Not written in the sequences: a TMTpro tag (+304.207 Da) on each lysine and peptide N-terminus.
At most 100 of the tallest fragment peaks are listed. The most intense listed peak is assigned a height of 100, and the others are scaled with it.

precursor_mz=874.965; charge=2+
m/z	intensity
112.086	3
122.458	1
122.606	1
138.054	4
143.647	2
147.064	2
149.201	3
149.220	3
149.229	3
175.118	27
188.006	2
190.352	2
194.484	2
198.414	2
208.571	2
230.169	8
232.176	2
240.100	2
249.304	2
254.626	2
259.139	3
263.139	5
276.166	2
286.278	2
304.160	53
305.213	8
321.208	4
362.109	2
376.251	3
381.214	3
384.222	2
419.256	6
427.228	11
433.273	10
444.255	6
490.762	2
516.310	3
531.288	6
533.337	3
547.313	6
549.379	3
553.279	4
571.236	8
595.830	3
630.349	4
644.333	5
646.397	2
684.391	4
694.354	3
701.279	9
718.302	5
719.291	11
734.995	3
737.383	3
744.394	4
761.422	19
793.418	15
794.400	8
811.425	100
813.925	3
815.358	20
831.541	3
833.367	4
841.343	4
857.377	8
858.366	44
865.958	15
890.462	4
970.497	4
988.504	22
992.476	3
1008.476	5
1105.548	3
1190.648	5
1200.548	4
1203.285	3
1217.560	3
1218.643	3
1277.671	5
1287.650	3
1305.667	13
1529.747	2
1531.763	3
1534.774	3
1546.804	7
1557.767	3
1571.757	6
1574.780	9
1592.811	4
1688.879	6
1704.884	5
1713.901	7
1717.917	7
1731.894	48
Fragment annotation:
175.118 → y1
276.166 → y2
444.255 → y4
531.288 → y5
988.504 → y9
1217.560 → y11
376.251 → b1
646.397 → b3
761.422 → b4
890.462 → b5
1105.548 → b7
553.279 → b7(2+)
1218.643 → b8
1305.667 → b9
737.383 → b11(2+)
259.139 → y2-17
427.228 → y4-17
970.497 → y9-18
1200.548 → y11-17
744.394 → b4-17
1287.650 → b9-18
644.333 → b9-18(2+)
1557.767 → b12-17
1190.648 → a8
1277.671 → a9
865.958 → prec-18(2+)
112.086 → R-17 immonium
305.213 → whole tag
Peptide matches:
  ARNDESQLSPATR: 0.99
Modified residues: only the fixed ones; Formula: C65[13C]7H122N22[15N]2O26; Theoretical neutral mass: 1747.9138 Da; Explained intensity: 27%; Bonds covered: 10 of 12; From protein: Plectin (Plec, Q9QXS1); Location: 720-732; Organism: Mus musculus; Neutral mass: 1747.915 Da; Order not shown by the fragments: S6-Q7, P10-A11

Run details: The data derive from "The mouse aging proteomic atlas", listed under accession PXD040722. In terms of species, the sample is from Mus musculus. Experimental condition: strain: C57BL/6J; genotype: wild type; mixed in run: ages 6, 15, 24 and 30 months. Digestion: trypsin. Analysis was carried out on Orbitrap Fusion Lumos.